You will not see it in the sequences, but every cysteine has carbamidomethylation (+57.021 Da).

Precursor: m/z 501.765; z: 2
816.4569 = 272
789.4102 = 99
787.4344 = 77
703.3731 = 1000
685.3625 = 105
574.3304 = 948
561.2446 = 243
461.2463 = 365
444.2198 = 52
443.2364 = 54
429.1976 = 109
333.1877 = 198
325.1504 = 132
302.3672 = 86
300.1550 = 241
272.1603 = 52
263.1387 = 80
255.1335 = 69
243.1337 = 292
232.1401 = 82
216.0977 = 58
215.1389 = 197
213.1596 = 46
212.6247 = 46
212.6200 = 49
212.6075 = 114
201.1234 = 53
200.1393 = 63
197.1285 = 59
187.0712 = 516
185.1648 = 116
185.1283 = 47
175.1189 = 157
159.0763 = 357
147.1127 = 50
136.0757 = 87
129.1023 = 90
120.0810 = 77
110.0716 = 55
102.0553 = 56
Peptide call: DALELQTGR
Est. probability: 99%
Next best: none
Modifications: none
Elemental formula: C41H71N13O16
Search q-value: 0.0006
Protein: Outer membrane protein assembly factor BamB (bamB, Q5X521)
Position in protein: 209-217
Organism: Legionella pneumophila
Assignments: 102.0553 (immonium E) | 159.0763 (a2+) | 175.1189 (y1+) | 185.1283 (internal AL) | 187.0712 (b2+) | 215.1389 (internal LE-CO) | 232.1401 (y2+) | 243.1337 (internal LE) | 272.1603 (a3+) | 300.1550 (b3+) | 333.1877 (y3+) | 429.1976 (b4+) | 443.2364 (y4-H2O+) | 444.2198 (y4-NH3+) | 461.2463 (y4+) | 574.3304 (y5+) | 685.3625 (y6-H2O+) | 703.3731 (y6+) | 816.4569 (y7+)

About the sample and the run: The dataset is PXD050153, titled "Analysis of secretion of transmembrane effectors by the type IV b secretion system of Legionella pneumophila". The sample is from Legionella pneumophila. The digesting enzyme was trypsin. Instrument: Q Exactive, HCD.